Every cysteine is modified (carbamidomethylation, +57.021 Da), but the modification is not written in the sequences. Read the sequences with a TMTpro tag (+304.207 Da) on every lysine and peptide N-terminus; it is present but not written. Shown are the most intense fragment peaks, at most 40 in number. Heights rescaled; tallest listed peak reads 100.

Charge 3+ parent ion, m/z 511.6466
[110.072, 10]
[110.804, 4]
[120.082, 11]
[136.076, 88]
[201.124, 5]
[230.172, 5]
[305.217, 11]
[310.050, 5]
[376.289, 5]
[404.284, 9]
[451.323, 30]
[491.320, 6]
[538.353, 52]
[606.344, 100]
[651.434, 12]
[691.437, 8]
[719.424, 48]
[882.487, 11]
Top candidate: VSDIYLSK
Estimated probability: 99%
Formula: C58[13C]14H119N11[15N]4O20
Mass error: +4.7 ppm
Matched intensity: 92%
Bonds covered: 7 of 7
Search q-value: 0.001
Protein match: HECT domain E3 ubiquitin protein ligase 4 (Hectd4, E9Q2E4)
Organism: Mus musculus
Order taken from the database: none
Matched peaks:
mz,ion
451.32,y1 +K
538.35,y2 +S
651.43,y3 +L
404.28,b1 +V
491.32,b2 +S
606.34,b3 +D
719.42,b4 +I
882.49,b5 +Y
376.29,a1
691.44,a4
201.12,int. LS
136.08,Imm-Y
305.22,cleaved tag

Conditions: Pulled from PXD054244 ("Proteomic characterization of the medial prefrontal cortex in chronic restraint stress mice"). The sample was taken from Mus musculus. Recorded for this sample: material: medial prefrontal cortex. The enzyme used for digestion was trypsin. Analysis was carried out on Orbitrap Fusion Lumos.